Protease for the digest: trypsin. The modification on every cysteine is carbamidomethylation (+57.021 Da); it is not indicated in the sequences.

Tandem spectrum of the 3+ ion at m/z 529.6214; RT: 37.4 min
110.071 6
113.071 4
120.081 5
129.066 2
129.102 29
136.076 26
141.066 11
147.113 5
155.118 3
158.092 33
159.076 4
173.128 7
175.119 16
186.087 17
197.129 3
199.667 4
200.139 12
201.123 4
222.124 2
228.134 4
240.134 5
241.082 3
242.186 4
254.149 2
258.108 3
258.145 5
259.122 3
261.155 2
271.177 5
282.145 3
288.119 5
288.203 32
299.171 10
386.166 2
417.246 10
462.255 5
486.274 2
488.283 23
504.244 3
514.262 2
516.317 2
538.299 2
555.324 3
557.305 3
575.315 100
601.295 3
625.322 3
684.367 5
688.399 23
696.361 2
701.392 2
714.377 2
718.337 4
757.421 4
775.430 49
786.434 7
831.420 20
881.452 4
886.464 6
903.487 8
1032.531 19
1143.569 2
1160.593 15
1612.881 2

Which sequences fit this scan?
NALKQEQSLSAELR
Match probability: 99%

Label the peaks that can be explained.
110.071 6 ?
113.071 4 ?
120.081 5 ?
129.066 2 ?
129.102 29 ?
136.076 26 ?
141.066 11 int(SA-H2O)
147.113 5 ?
155.118 3 ?
158.092 33 a2
159.076 4 int(SA)
173.128 7 int(SL-CO)
175.119 16 y1
186.087 17 b2
197.129 3 ?
199.667 4 ?
200.139 12 ?
201.123 4 int(SL)
222.124 2 ?
228.134 4 ?
240.134 5 ?
241.082 3 ?
242.186 4 int(LK)
254.149 2 ?
258.108 3 int(QE)
258.145 5 ?
259.122 3 ?
261.155 2 ?
271.177 5 a3
282.145 3 b3-NH3
288.119 5 int(SAE)
288.203 32 y2
299.171 10 b3
386.166 2 int(QEQ)
417.246 10 y3
462.255 5 ?
486.274 2 ?
488.283 23 y4
504.244 3 ?
514.262 2 int(KQEQ)
516.317 2 ?
538.299 2 b5-NH3
555.324 3 b5
557.305 3 y5-H2O
575.315 100 y5
601.295 3 ?
625.322 3 ?
684.367 5 b6
688.399 23 y6
696.361 2 ?
701.392 2 y12²⁺
714.377 2 ?
718.337 4 ?
757.421 4 y7-H2O
775.430 49 y7
786.434 7 ?
831.420 20 ?
881.452 4 b8-H2O
886.464 6 y8-NH3
903.487 8 y8
1032.531 19 y9
1143.569 2 y10-NH3
1160.593 15 y10
1612.881 2 ?